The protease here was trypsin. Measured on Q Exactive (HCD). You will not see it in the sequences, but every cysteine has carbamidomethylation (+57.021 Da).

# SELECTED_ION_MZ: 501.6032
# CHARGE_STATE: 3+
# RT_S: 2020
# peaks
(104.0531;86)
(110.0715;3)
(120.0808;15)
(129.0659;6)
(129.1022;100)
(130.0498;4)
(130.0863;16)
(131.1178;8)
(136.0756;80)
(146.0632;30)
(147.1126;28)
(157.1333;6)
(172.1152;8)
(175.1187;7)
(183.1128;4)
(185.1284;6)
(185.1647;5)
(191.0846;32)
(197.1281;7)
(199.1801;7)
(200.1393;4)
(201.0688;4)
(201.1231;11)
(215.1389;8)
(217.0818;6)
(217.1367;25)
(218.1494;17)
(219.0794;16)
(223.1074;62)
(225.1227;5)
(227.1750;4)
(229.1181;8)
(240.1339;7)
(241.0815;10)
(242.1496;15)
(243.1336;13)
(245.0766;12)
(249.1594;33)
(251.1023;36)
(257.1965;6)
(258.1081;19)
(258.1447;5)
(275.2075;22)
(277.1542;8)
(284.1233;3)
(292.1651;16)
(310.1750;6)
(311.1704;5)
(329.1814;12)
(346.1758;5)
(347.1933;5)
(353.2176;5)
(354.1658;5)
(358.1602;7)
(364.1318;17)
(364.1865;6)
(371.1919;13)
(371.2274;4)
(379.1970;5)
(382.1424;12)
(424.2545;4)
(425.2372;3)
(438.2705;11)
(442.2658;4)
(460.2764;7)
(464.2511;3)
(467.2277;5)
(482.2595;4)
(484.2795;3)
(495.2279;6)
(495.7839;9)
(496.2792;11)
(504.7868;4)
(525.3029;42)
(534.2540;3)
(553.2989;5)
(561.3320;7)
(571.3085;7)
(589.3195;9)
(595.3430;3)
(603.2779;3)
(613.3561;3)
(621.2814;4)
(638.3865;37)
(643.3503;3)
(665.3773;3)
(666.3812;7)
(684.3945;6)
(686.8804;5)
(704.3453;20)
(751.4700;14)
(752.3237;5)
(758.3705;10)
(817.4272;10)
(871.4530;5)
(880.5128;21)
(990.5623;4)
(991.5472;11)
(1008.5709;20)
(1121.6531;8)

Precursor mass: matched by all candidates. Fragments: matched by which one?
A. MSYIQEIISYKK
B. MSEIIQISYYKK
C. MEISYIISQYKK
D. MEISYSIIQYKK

Choose A, MSYIQEIISYKK. Totals of matched b and y ions: 15 for A, 4 for B, 3 for C and 3 for D.

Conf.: 99%
Marked peaks: 104.05 imm M, 129.10 y1-H2O+, 130.09 y1-NH3+, 136.08 imm Y, 147.11 y1+, 183.11 internal-IS-H2O, 191.08 a2+, 199.18 internal-II-CO, 201.07 b2-H2O+, 201.12 internal-IS, 215.14 internal-EI-CO, 219.08 b2+, 223.11 internal-SY-CO, 225.12 internal-EI-H2O, 227.18 internal-II, 242.15 internal-IQ, 243.13 internal-EI, 249.16 internal-YI-CO, 251.10 internal-SY, 257.20 y2-H2O+, 258.11 internal-QE, 275.21 y2+, 277.15 internal-YI, 292.17 internal-YK, 346.18 internal-SYI-H2O, 364.13 b3-H2O+, 364.19 internal-SYI, 371.19 internal-IQE, 379.20 internal-SYK, 382.14 b3+, 438.27 y3+, 484.28 internal-IQEI, 495.23 b4+, 495.78 y8-H2O++, 496.28 y8-NH3++, 504.79 y8++, 525.30 y4+, 534.25 internal-YIQE, 561.33 y9++, 638.39 y5+, 751.47 y6+, 752.32 b6+, 880.51 y7+, 990.56 y8-H2O+, 991.55 y8-NH3+, 1008.57 y8+, 1121.65 y9+